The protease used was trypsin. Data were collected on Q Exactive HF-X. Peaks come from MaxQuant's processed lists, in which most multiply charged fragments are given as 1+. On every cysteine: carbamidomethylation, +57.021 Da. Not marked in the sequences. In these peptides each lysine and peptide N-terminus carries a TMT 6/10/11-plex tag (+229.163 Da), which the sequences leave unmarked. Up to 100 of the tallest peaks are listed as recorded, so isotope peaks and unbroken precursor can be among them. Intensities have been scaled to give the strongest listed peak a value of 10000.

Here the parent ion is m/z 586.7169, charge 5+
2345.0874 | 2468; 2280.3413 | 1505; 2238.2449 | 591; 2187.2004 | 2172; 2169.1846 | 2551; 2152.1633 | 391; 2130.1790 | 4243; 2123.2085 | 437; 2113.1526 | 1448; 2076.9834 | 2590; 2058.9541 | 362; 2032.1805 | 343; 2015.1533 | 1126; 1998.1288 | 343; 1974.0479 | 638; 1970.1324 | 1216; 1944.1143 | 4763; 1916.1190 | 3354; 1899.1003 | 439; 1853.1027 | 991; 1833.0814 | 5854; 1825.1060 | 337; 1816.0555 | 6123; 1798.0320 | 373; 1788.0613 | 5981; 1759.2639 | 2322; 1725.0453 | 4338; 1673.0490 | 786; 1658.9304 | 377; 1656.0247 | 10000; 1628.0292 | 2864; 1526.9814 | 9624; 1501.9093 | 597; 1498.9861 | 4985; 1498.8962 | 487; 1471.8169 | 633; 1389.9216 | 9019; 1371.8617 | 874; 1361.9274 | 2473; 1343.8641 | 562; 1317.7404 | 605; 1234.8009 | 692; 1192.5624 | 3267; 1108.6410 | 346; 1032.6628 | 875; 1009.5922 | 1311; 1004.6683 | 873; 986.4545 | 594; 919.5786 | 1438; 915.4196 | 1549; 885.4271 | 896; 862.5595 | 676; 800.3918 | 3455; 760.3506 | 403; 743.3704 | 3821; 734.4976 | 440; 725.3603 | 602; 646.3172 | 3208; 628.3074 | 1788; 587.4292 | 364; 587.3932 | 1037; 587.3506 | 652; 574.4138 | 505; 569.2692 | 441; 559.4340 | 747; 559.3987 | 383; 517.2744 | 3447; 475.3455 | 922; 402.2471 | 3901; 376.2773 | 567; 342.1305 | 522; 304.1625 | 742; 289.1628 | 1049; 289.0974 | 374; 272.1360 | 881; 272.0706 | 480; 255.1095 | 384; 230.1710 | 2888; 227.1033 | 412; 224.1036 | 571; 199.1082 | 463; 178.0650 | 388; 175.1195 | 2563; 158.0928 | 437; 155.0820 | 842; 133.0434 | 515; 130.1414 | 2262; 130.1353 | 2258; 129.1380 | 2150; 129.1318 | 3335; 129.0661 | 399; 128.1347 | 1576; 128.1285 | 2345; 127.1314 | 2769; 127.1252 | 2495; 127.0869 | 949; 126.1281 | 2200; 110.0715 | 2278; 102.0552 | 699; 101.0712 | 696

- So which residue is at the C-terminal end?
  Arginine, R.

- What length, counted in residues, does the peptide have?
  Its length is 19 residues.

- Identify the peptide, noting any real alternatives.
  1. KFQGIKHECQAN[Deamidated]GPEDLNR	99%

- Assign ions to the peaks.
  - immonium Q, 101.0712
- immonium E, 102.0552
- immonium H, 110.0715
- reporter ion, 126.1281
- int GP-CO, 127.0869
- reporter ion, 127.1252
- reporter ion, 127.1314
- reporter ion, 128.1285
- reporter ion, 128.1347
- reporter ion, 129.1318
- reporter ion, 129.1380
- reporter ion, 130.1353
- reporter ion, 130.1414
- immonium C(cam), 133.0434
- int GP, 155.0820
- y1-NH3, 158.0928
- y1, 175.1195
- int PE-CO, 199.1082
- int PE, 227.1033
- cleaved tag, 230.1710
- y2-NH3, 272.1360
- int CQ, 289.0974
- y2, 289.1628
- int PED, 342.1305
- y3, 402.2471
- y4, 517.2744
- a1, 559.4340
- y5-H2O, 628.3074
- y5, 646.3172
- y6-H2O, 725.3603
- b2, 734.4976
- y6, 743.3704
- y7, 800.3918
- b3, 862.5595
- y8, 915.4196
- b4, 919.5786
- y9, 986.4545
- a5, 1004.6683
- b5, 1032.6628
- a6, 1361.9274
- b6, 1389.9216
- a7, 1498.9861
- b7, 1526.9814
- a8, 1628.0292
- b8, 1656.0247
- a9, 1788.0613
- b9-H2O, 1798.0320
- b9, 1816.0555
- a10, 1916.1190
- b10, 1944.1143
- b11-NH3, 1998.1288
- b11, 2015.1533
- b12-NH3, 2113.1526
- b12, 2130.1790
- b13-H2O, 2169.1846
- b13, 2187.2004

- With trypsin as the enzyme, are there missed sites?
  Yes, 2: after K1 and K6.

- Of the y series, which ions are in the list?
  y1, y2, y3, y4, y5, y6, y7, y8 and y9.

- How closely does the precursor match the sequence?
  m/z (calc) = 586.7170; error = -0.1 ppm.